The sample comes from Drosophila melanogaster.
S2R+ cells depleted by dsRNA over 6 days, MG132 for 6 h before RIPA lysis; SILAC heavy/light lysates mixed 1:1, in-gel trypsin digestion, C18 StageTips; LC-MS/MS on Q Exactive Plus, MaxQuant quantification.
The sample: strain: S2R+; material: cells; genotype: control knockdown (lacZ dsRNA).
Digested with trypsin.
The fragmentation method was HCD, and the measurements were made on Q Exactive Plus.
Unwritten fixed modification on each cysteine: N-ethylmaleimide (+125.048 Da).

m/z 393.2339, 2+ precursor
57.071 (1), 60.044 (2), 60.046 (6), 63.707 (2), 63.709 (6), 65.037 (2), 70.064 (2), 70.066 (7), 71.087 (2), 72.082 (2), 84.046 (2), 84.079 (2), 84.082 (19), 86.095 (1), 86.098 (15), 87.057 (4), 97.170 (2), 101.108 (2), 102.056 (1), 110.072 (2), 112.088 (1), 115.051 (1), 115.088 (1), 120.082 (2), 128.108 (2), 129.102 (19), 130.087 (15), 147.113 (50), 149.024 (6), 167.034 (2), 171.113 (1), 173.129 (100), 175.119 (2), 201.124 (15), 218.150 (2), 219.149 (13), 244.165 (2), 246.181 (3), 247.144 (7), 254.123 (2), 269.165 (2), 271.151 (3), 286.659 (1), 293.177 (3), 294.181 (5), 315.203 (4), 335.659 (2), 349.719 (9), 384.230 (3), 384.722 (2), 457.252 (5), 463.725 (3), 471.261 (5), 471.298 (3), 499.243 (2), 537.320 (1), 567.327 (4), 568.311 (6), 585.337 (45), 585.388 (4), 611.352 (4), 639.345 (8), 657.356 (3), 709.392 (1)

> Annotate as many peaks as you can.
147.11 -> y(1); 218.15 -> y(2); 315.20 -> y(3); 471.30 -> y(4); 585.34 -> y(5); 293.18 -> y(5)^2+; 349.72 -> y(6)^2+; 201.12 -> b(2); 471.26 -> b(4); 568.31 -> b(5); 639.35 -> b(6); 129.10 -> y(1)-18; 130.09 -> y(1)-17; 60.04 -> a(1); 173.13 -> a(2); 384.23 -> precursor-18^2+; 384.72 -> precursor-17^2+; 271.15 -> internal-NR; 70.06 -> P immonium; 84.08 -> K-17 immonium; 86.10 -> L/I immonium; 87.06 -> N immonium; 101.11 -> K immonium; 112.09 -> R-17 immonium

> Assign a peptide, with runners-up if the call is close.
SINRPAK - 0.99